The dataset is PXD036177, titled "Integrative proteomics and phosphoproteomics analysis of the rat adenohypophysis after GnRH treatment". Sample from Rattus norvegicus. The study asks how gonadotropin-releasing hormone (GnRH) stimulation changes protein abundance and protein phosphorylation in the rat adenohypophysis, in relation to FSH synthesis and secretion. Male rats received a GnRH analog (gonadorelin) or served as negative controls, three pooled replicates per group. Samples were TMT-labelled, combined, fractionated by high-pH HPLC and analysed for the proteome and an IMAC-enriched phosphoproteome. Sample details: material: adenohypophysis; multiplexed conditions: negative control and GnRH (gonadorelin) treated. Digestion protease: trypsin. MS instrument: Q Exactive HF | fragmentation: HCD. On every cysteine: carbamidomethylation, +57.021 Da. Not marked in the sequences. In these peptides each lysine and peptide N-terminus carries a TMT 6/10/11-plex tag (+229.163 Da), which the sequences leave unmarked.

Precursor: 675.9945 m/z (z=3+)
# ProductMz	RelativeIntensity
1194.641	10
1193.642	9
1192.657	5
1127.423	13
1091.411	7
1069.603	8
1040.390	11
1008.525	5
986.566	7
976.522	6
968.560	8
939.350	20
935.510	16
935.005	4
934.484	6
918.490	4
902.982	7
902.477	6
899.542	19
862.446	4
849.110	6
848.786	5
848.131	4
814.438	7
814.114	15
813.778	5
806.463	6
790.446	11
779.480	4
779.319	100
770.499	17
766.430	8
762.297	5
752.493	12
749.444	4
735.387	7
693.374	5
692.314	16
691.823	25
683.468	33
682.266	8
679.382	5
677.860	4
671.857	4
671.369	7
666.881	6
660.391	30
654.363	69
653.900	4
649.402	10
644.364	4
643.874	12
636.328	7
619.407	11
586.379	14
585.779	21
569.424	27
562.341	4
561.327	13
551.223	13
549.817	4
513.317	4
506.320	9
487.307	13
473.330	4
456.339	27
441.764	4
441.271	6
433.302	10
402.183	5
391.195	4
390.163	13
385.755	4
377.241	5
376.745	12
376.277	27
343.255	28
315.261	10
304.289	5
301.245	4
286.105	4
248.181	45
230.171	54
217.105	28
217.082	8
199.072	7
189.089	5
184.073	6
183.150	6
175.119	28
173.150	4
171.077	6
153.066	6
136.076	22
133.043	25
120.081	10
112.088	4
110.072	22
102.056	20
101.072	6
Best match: ILLNSESTCPMCSER 0.99
Monoisotopic mass: 2024.9532 Da
Precursor error: +4.2 ppm
Backbone bonds with an ion: 13 of 14
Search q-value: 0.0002
Source protein: WD repeat-containing protein 19 (Wdr19, F1LV01)
Organism: Rattus norvegicus
Measured neutral mass: 2024.962 Da
Matched peaks:
102.056 → imm(E)
112.088 → imm(R-NH3)
133.043 → imm(C(cam))
175.119 → y1
230.171 → whole tag
315.261 → a1
343.255 → b1
390.163 → y6++
391.195 → y3
456.339 → b2
551.223 → y4
569.424 → b3
682.266 → y5
683.468 → b4
752.493 → b5-H2O
762.297 → y6-NH3
770.499 → b5
779.319 → y6
899.542 → b6
939.350 → y7
968.560 → b7-H2O
986.566 → b7
1040.390 → y8
1069.603 → b8-H2O
1127.423 → y9